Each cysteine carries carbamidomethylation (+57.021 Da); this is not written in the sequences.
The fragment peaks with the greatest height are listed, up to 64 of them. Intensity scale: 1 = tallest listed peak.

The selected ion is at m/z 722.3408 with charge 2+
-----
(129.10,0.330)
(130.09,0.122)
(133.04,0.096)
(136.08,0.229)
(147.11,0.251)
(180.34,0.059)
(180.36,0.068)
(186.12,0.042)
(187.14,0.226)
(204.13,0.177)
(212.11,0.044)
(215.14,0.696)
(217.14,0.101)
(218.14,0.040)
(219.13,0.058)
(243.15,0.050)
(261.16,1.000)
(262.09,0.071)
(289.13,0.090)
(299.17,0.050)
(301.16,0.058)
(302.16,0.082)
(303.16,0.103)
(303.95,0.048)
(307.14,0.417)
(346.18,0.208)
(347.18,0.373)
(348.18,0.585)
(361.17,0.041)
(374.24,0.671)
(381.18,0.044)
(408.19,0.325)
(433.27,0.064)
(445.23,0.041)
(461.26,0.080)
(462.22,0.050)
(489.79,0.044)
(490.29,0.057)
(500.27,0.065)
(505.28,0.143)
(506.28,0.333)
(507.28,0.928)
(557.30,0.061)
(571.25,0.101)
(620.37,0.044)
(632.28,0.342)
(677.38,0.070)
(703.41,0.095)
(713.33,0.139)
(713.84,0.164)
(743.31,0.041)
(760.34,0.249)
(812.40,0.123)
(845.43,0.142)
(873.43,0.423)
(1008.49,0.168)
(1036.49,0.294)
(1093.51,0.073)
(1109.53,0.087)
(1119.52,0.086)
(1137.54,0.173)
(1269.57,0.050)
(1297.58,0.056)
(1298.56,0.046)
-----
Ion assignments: 129.10 is y1-H2O, 130.09 is y1-NH3, 133.04 is imm(C(cam)), 136.08 is imm(Y), 147.11 is y1, 289.13 is y2-H2O, 307.14 is y2, 408.19 is y3, 571.25 is y4, 632.28 is b6, 713.33 is precursor-H2O++, 713.84 is precursor-H2O++ isotope, 743.31 is b8-NH3, 760.34 is b8, 812.40 is y7, 845.43 is a9, 873.43 is b9, 1008.49 is a10, 1036.49 is b10, 1109.53 is a11, 1119.52 is b11-H2O, 1137.54 is b11, 1269.57 is y12-H2O, 1297.58 is b12
Candidate: RASMADAGLYTCK, confident, 99%
Modifications: only the fixed ones
Calculated monoisotopic mass: 1442.6646 Da
Precursor mass error: +1.7 ppm
Share of listed intensity explained: 39%
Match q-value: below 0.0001
Residues whose order the peaks leave open: R1-D6, A7-G8

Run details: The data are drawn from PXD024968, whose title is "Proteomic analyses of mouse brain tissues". The biological source of the sample is Mus musculus. The digest was prepared with trypsin. Fragmentation was carried out by HCD, with Q Exactive HF as the instrument.